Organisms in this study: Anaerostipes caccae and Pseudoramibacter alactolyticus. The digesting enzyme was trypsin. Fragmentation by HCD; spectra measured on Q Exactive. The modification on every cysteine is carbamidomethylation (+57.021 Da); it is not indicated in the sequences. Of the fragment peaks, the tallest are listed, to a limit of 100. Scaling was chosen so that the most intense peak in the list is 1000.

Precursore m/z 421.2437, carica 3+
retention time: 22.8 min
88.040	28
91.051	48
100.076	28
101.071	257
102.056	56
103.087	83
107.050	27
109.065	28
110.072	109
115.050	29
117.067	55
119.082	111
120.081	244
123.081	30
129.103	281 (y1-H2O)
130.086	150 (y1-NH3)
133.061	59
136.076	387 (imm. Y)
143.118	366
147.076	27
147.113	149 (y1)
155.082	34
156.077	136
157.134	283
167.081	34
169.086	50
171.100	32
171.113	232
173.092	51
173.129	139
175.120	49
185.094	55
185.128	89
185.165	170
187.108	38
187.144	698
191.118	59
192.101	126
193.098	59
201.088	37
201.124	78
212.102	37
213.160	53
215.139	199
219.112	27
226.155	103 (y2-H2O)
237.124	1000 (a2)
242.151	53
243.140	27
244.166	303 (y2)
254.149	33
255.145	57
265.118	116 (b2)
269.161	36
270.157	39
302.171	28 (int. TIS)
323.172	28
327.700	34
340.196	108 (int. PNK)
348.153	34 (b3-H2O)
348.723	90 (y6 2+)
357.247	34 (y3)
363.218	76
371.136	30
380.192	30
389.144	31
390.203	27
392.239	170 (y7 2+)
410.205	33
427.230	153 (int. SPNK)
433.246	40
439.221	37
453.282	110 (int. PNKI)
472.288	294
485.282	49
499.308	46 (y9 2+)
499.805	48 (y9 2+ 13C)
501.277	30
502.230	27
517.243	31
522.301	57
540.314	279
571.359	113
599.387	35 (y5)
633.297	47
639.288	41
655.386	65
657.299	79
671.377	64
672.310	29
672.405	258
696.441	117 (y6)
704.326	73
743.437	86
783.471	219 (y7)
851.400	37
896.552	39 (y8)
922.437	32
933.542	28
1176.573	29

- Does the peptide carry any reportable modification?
  Modifications to report: none.

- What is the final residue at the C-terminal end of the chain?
  K = lysine.

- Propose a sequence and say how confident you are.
  1. TYTISPNKIPK | confident, 99%
Likely co-fragmented peptide: VATVSLPR (2+), giving b2 171.113, y1 175.120, y4 472.288, y5 571.359, y6 672.405, y7 743.437